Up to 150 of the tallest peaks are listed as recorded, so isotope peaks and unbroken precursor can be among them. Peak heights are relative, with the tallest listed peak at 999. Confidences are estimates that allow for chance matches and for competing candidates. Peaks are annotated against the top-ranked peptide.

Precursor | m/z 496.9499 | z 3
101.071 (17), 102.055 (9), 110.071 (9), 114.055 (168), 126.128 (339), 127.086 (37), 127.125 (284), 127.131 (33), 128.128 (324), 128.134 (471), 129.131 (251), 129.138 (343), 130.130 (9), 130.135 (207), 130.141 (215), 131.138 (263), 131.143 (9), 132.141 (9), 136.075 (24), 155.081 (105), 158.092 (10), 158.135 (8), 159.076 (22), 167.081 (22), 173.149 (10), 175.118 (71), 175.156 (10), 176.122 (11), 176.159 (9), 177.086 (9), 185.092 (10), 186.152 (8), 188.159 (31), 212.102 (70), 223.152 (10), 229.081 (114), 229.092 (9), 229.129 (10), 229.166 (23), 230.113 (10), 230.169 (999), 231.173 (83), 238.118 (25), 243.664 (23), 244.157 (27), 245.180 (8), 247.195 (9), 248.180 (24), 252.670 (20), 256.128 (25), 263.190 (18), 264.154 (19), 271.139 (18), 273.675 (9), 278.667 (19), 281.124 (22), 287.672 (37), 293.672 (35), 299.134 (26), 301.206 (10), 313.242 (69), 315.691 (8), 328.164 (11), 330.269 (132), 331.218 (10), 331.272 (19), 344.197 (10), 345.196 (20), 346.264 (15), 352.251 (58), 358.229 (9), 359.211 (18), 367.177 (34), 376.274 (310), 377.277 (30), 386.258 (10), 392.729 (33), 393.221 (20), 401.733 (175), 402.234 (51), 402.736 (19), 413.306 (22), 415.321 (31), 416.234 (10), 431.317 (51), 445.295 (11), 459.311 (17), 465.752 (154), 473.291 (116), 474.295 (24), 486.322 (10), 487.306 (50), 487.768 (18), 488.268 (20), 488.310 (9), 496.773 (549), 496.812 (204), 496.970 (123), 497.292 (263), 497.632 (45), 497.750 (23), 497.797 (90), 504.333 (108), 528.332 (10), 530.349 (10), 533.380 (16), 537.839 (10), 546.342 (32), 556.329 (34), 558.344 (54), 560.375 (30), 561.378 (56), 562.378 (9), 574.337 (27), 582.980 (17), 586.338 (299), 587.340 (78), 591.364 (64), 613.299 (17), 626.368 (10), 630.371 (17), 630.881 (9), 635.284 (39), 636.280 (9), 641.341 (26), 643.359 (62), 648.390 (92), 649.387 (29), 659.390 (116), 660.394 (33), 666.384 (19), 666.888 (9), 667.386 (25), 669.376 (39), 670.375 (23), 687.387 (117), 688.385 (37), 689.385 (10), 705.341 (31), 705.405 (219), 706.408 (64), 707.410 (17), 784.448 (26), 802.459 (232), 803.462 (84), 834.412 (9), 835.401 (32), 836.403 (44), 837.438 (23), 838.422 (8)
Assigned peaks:
- 101.071: Imm-Q
- 114.055: b1+
- 126.128: reporter ion
- 127.086: int PG-CO
- 127.125: reporter ion
- 127.131: reporter ion
- 128.128: reporter ion
- 128.134: reporter ion
- 129.131: reporter ion
- 129.138: reporter ion
- 130.130: reporter ion
- 130.135: reporter ion
- 130.141: reporter ion
- 131.138: reporter ion
- 131.143: reporter ion
- 132.141: reporter ion M+1
- 155.081: int PG
- 212.102: int PGG
- 229.081: b2+
- 230.169: intact tag
- 231.173: intact tag M+1
- 238.118: int TPG-H2O
- 244.157: y2-NH3++
- 252.670: y2++
- 256.128: int TPG
- 287.672: y3-NH3++
- 293.672: b3++
- 299.134: int PGGS
- 315.691: y4-H2O++
- 344.197: b4++
- 376.274: y1+
- 377.277: y1+ M+1
- 393.221: y6-NH3++
- 401.733: y6++
- 402.234: y6++ M+1
- 402.736: y6++ M+2
- 431.317: int K[+229.1629]T-CO
- 445.295: int DK[+229.1629]-CO
- 459.311: int K[+229.1629]T
- 473.291: int DK[+229.1629]
- 474.295: int DK[+229.1629] M+1
- 486.322: y2-H2O+
- 487.306: y2-NH3+
- 488.310: y2-NH3+ M+1
- 504.333: y2+
- 558.344: a3+
- 574.337: y3-NH3+
- 586.338: b3+
- 587.340: b3+ M+1
- 591.364: y3+
- 630.371: y4-H2O+
- 630.881: y8++
- 648.390: y4+
- 649.387: y4+ M+1
- 659.390: a4+
- 660.394: a4+ M+1
- 669.376: b4-H2O+
- 670.375: b4-H2O+ M+1
- 687.387: b4+
- 688.385: b4+ M+1
- 689.385: b4+ M+2
- 705.405: y5+
- 706.408: y5+ M+1
- 707.410: y5+ M+2
- 802.459: y6+
- 803.462: y6+ M+1
Best hit: [+42.0106]-ADK[+229.1629]TPGGSQK[+229.1629]
Confidence: near certain, 99%
Elemental formula: C58[13C]8H111N15[15N]2O21; Matched intensity: 70%; Bonds covered: 9 of 9; Observed mass: 1487.828 Da; Stretches of unproven order: none

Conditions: The specimen is from Mus musculus. Sample details: material: CD4+ T cell blasts; extract: streptavidin affinity purification; mixed: p110δ-AviTag vs control pull-down, unstimulated vs TCR-stimulated. The peptides come from proteins digested with trypsin. Run on Q Exactive Plus, fragmented with HCD.